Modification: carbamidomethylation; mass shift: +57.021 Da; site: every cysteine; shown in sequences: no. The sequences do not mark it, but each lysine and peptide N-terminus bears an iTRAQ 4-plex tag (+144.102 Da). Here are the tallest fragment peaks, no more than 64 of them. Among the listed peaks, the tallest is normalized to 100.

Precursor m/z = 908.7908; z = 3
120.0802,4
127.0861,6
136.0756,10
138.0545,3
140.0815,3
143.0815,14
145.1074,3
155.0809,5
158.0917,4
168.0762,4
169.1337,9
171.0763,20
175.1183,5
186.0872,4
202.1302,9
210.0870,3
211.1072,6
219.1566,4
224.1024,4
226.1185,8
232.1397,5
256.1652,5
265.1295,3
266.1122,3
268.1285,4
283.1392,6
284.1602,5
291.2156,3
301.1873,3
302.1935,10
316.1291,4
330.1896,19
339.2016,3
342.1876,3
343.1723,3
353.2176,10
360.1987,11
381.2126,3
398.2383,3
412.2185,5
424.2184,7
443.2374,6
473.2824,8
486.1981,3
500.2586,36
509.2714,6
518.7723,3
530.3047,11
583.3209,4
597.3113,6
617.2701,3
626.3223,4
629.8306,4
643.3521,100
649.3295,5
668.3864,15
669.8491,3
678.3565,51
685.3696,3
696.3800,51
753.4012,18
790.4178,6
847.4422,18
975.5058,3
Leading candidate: GQP[Oxidation]GPVGPQGYNGPP[Oxidation]GLQGFP[Oxidation]GLQGR 75%
Measured neutral mass: 2723.351 Da
Peak labels: 643.3521 [y_6+]; 696.3800 [b_6+]; 678.3565 [y_13++]; 500.2586 [b_4+]; 171.0763 [P[Oxidation]G internal]; 330.1896 [b_2+]; 753.4012 [b_7+]; 847.4422 [y_8+]; 668.3864 [a_6+]; 143.0815 [P[Oxidation]G-CO internal]; 360.1987 [y_3+]; 530.3047 [y_5+]; 302.1935 [a_2+]; 136.0756 [imm Y]; 202.1302 [b_1+]; 473.2824 [y_4+]; 226.1185 [PQ internal]; 424.2184 [P[Oxidation]GPVG internal]; 509.2714 [PP[Oxidation]GLQ internal]; 443.2374 [b_3+]; 283.1392 [GPQ internal]; 211.1072 [PP[Oxidation] internal]; 127.0861 [GP-CO internal]; 790.4178 [y_7+]; 597.3113 [b_5+]; 412.2185 [P[Oxidation]GLQ internal]; 175.1183 [y_1+]; 232.1397 [y_2+]; 284.1602 [P[Oxidation]GL internal]; 155.0809 [GP internal]; 158.0917 [y_1-NH3+]; 626.3223 [y_6-NH3+]; 120.0802 [imm F]; 629.8306 [y_12++]; 268.1285 [P[Oxidation]GP internal]; 186.0872 [QG internal]; 669.8491 [y_13-NH3++]; 617.2701 [PQGYNG internal]; 381.2126 [PP[Oxidation]GL internal]; 342.1876 [y_3-H2O+]; 343.1723 [y_3-NH3+]; 975.5058 [y_9+]

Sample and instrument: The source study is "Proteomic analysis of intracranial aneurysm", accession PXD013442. organism=Homo sapiens. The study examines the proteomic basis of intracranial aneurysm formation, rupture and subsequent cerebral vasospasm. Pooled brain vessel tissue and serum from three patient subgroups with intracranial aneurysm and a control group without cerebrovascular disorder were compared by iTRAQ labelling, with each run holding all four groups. For digestion, trypsin was used. Spectra were acquired by HCD fragmentation; the instrument was LTQ Orbitrap.